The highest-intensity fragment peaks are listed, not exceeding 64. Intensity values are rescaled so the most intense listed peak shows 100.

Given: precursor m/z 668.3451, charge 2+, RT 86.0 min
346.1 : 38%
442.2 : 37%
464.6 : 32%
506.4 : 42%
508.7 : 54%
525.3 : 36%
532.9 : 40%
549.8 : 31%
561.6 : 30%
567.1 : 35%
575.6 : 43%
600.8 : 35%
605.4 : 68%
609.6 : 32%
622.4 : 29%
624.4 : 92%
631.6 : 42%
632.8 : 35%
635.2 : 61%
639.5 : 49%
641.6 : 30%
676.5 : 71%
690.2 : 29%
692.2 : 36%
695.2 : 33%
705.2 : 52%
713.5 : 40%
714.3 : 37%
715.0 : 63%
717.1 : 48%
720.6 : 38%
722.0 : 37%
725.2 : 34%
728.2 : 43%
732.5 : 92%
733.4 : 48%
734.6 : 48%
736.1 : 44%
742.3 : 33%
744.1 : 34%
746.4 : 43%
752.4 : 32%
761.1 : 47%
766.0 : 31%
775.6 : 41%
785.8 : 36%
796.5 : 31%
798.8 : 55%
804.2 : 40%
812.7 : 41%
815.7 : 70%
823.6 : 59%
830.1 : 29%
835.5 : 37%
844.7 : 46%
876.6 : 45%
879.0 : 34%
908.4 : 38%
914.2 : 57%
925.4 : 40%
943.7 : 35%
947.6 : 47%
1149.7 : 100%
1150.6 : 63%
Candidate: SVSDATVAVLDMK
Conf.: 99%
PTMs: none
Molecular formula: C56H98N14O21S
Calculated mass: 1334.6752 Da
Precursor mass error: +0.4 ppm
Matched intensity: 18%
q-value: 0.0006
Organism: Haloferax volcanii
Precursor neutral mass: 1334.676 Da
Order not shown by the fragments: S1-V2, S3-D4, D11-K13
Peak annotations:
* 1149.7 = y11
* 676.5 = y6
* 605.4 = y5
* 1150.6 = y11 13C
* 947.6 = y9
* 876.6 = y8
* 506.4 = y4
* 775.6 = y7
* 943.7 = b10

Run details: The sample was obtained from Haloferax volcanii. Proteins were cut into peptides with trypsin. Instrument used: LTQ Orbitrap Velos. Fragmentation used: CID. Fragment m/z values are accurate only to about 0.5.